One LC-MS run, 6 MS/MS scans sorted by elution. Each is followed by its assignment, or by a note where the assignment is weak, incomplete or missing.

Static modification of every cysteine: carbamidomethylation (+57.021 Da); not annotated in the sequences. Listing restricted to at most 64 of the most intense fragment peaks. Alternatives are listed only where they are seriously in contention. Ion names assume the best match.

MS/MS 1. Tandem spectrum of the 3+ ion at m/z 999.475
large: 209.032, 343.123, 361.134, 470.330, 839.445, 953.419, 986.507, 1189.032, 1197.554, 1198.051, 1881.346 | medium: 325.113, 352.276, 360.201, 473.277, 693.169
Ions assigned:
* 343.123 = b4-H2O
* 360.201 = y3
* 361.134 = b4
* 473.277 = y4
* 839.445 = y7
* 986.507 = y8
* 1189.032 = y21-NH3²⁺
* 1197.554 = y21²⁺
* 1198.051 = y21²⁺ iso1
Call: DSGTIKPAAIHNGEGTCHYFHQTINAR selected as M+1 - low; or DSGTIKPAAIHN(deam)GEGTCHYFHQTINAR - very low
Either deamidation, or the instrument picked a heavier isotope.

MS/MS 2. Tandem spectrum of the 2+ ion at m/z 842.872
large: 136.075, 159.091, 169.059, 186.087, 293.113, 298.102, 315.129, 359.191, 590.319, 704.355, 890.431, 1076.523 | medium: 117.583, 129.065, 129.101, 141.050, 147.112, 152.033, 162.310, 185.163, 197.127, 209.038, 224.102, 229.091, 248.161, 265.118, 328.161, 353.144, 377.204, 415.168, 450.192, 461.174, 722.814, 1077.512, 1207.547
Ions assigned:
* 129.101 = y1-H2O
* 136.075 = Y immonium
* 147.112 = y1
* 159.091 = W immonium
* 169.059 = b2-NH3
* 186.087 = b2
* 229.091 = internal NN
* 248.161 = y2
* 265.118 = internal EY-CO
* 293.113 = internal EY
* 298.102 = b3-NH3
* 315.129 = b3
* 328.161 = internal NNV
* 359.191 = y3-H2O
* 377.204 = y3
* 415.168 = internal WNN
* 461.174 = b4-NH3
* 590.319 = y5
* 704.355 = y6
* 890.431 = y7
* 1076.523 = y8
* 1207.547 = y9
Call: GQEYMWWNNVETK - very high
Formula: C76H105N19O23S; Theoretical neutral mass: 1683.7351 Da; Explained intensity: 79%; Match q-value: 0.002

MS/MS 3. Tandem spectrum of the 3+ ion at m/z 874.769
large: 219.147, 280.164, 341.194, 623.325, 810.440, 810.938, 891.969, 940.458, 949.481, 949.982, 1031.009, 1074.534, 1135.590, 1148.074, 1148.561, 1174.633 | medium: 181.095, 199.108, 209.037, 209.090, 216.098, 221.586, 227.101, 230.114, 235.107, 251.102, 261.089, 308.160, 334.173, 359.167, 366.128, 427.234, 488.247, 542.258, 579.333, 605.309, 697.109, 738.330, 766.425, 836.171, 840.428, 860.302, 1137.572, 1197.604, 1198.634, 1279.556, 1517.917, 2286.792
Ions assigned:
* 199.108 = a2
* 209.090 = b2-H2O
* 227.101 = b2
* 235.107 = internal FS
* 251.102 = internal SY
* 308.160 = b3-H2O
* 334.173 = internal VFS
* 359.167 = internal TWA
* 366.128 = internal SYD
* 542.258 = b5-H2O
* 579.333 = y5
* 810.440 = y14²⁺
* 810.938 = y14²⁺ iso1
* 891.969 = y15²⁺
* 949.481 = y16²⁺
* 949.982 = y16²⁺ iso1
* 1031.009 = y17²⁺
* 1074.534 = y18²⁺
* 1135.590 = y10
* 1148.074 = y19²⁺
* 1197.604 = y20²⁺
Call: EPVFSYDYSIQRPTWATPHGLR selected as M+2 - high
Formula: C121H174N32O34; Theoretical neutral mass: 2619.2870 Da; Explained intensity: 54%; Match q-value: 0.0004

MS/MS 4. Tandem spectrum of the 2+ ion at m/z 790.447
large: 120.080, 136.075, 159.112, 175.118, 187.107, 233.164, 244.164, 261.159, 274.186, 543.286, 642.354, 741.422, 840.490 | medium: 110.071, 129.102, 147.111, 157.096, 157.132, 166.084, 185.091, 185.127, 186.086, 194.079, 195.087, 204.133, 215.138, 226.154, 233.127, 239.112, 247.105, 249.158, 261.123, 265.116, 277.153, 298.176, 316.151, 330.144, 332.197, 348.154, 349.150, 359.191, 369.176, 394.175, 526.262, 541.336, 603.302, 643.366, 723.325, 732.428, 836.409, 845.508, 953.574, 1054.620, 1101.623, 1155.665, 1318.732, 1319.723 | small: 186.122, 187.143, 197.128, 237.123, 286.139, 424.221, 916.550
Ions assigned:
* 120.080 = F immonium
* 136.075 = Y immonium
* 175.118 = y1
* 187.143 = internal TL-CO
* 197.128 = internal VP
* 215.138 = internal TL
* 233.164 = a2
* 237.123 = internal YT-CO
* 247.105 = internal YT-H2O
* 261.159 = b2
* 265.116 = internal YT
* 274.186 = y2
* 369.176 = internal VPGD
* 424.221 = b3
* 526.262 = y5-NH3
* 543.286 = y5
* 642.354 = y6
* 741.422 = y7
* 840.490 = y8
* 953.574 = y9
* 1054.620 = y10
* 1155.665 = y11
* 1318.732 = y12
Call: LFYTTLVVVPGDVR selected as M+1 - very high
Formula: C75H119N17O20; Theoretical neutral mass: 1577.8817 Da; Explained intensity: 55%; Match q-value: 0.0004

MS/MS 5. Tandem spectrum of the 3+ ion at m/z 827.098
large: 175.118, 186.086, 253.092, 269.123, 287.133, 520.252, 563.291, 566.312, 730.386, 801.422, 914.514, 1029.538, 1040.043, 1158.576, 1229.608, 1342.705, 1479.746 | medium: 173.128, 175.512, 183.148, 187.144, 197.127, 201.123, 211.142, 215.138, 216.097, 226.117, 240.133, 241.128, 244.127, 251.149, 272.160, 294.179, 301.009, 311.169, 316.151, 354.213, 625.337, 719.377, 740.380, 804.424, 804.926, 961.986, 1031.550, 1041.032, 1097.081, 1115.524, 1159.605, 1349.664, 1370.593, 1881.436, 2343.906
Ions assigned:
* 173.128 = internal SI-CO
* 175.118 = y1
* 183.148 = internal PI-CO
* 186.086 = b2
* 187.144 = internal TL-CO
* 197.127 = internal TL-H2O
* 201.123 = internal SI
* 211.142 = internal PI
* 215.138 = internal TL
* 216.097 = internal NT
* 244.127 = internal DK
* 251.149 = internal HL
* 269.123 = b3-H2O
* 272.160 = internal TLG
* 287.133 = b3
* 316.151 = internal SID
* 520.252 = y4
* 625.337 = b12²⁺
* 730.386 = y6
* 740.380 = y13²⁺
* 801.422 = y7
* 804.424 = y14²⁺
* 804.926 = y14²⁺ iso1
* 914.514 = y8
* 961.986 = y17²⁺
* 1029.538 = y9
* 1040.043 = y19²⁺
* 1158.576 = y10
* 1229.608 = y11
* 1342.705 = y12
* 1479.746 = y13
Call: ANTLGVSIDKHLAEDLAPIMVDR selected as M+1 - high
Formula: C107H180N30O35S; Theoretical neutral mass: 2477.2948 Da; Explained intensity: 76%; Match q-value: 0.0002

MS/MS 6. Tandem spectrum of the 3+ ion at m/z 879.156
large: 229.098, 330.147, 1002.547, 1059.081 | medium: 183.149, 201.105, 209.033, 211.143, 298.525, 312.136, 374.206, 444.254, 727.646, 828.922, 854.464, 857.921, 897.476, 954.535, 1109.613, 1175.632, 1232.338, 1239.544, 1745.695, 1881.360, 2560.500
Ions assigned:
* 444.254 = y4
* 897.476 = y16²⁺
* 1002.547 = y18²⁺
* 1059.081 = y19²⁺
* 1109.613 = y20²⁺
Call: VAPM(ox)TLPLSGQVITRPVWPEPTAR selected as M+3 - low

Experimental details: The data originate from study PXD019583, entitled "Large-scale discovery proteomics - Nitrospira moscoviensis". In terms of species, the sample is from Nitrospira moscoviensis. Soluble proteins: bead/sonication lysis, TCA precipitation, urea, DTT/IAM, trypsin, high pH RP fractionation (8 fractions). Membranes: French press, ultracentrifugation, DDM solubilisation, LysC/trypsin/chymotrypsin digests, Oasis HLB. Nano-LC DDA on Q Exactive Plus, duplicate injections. Recorded for this sample: run type: fraction series; strain: M-1; genome: NZ_CP011801.1; material: cells; medium: NOB mineral salts medium with nitrite; setting: membrane bioreactor, steady state; extract: soluble protein fraction, high pH reversed-phase fractionated; fraction: high pH fraction 8. For digestion, trypsin was used.